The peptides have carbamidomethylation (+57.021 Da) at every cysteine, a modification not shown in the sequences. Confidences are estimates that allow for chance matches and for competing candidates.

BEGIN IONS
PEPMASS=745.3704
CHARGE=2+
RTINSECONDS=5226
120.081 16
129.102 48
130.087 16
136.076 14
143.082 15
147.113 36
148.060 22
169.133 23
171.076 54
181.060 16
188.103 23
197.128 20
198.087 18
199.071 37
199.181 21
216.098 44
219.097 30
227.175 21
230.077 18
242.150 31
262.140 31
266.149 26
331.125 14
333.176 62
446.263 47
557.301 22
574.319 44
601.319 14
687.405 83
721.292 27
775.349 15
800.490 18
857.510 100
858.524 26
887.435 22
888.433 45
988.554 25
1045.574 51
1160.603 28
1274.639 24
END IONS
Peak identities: 147.113 -> y1 +K, 262.140 -> y2 +D, 333.176 -> y3 +A, 446.263 -> y4 +I, 574.319 -> y5 +Q, 687.405 -> y6 +I, 800.490 -> y7 +I, 857.510 -> y8 +G, 988.554 -> y9 +M, 1045.574 -> y10 +G, 1160.603 -> y11 +D, 1274.639 -> y12 +N, 216.098 -> b2 +NT, 129.102 -> y1-H2O, 130.087 -> y1-NH3, 557.301 -> y5-NH3, 198.087 -> b2-H2O, 199.071 -> b2-NH3, 188.103 -> a2, 199.181 -> internal II-CO, 227.175 -> internal II, 230.077 -> internal ND, 242.150 -> internal IQ, 331.125 -> internal TND
Possible peptides:
1. NTNDGMGIIQIADK: firm, 99%
Modifications: none
Formula: C61H104N18O23S
Monoisotopic mass: 1488.7242 Da
Error: +1.3 ppm
Intensity explained: 69%
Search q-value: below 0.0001
Precursor neutral mass: 1488.726 Da
Residues whose order the peaks leave open: N1-T2

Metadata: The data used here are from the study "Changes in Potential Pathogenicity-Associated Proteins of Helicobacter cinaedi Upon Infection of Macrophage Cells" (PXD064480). The biological source of the sample is Helicobacter cinaedi CCUG 18818 = ATCC BAA-847. Experimental condition: strain: ATCC BAA-847. The digestion used trypsin. The measurements were made on Q Exactive HF.